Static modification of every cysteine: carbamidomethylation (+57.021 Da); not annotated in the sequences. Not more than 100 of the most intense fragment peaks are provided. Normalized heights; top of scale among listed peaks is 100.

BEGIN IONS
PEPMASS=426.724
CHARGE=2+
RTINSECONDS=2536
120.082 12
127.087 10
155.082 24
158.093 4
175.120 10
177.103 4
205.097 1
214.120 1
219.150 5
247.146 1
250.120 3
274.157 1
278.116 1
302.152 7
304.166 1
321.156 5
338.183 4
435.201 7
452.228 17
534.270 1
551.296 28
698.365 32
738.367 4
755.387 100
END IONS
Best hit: PGFVNYR (0.99)
Elemental formula: C40H57N11O10 | Explained intensity: 100% | Taxon: Homo sapiens | Order taken from the database: none
Ions assigned:
120.082: imm. F
127.087: a2
155.082: b2
158.093: y1-NH3
175.120: y1
177.103: internal-GF-CO
205.097: internal-GF
214.120: internal-VN
219.150: internal-FV-CO
247.146: internal-FV
250.120: internal-NY-CO
274.157: a3
278.116: internal-NY
302.152: b3
304.166: internal-GFV
321.156: y2-NH3
338.183: y2
435.201: y3-NH3
452.228: y3
534.270: y4-NH3
551.296: y4
698.365: y5
738.367: y6-NH3
755.387: y6

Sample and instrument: The sample material stems from Homo sapiens. Fragmented by HCD.